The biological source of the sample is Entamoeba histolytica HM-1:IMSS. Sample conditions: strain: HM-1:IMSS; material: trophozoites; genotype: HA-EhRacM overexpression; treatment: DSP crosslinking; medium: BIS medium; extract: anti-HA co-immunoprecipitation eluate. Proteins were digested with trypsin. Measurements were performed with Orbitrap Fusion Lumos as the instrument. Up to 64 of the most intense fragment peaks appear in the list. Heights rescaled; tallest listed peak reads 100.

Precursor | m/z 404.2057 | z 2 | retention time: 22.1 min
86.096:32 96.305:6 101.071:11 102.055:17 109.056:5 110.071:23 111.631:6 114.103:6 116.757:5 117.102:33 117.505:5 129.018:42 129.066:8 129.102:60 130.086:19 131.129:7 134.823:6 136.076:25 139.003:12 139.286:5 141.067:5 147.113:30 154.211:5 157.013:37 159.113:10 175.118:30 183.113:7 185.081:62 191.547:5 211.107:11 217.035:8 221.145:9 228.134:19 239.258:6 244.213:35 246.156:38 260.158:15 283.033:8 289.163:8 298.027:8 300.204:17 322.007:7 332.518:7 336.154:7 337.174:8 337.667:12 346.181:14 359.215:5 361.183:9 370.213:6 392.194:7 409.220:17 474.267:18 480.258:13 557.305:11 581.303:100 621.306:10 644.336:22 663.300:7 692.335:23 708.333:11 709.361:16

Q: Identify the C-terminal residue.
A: R (arginine).

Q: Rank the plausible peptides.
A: VSM[Oxidation]IDAR
Match probability: 0.99

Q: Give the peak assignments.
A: y2 246.156 | immonium L/I 86.096 | y1 175.118 | y6-CH4SO 644.336 | y4 474.267 | y6 708.333 | y5-CH4SO 557.305 | y5 621.306 | a2 159.113 | y3 361.183

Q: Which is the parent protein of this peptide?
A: Uncharacterized protein (EHI_148240, C4LSZ4), residues 33 to 39.

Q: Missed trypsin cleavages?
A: Count: 0.

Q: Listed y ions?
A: y1, y2, y3, y4, y5 and y6.

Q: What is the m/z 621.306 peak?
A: The ion observed at m/z 621.306 is y5. It represents the last 5 residues (MIDAR), charge 1+.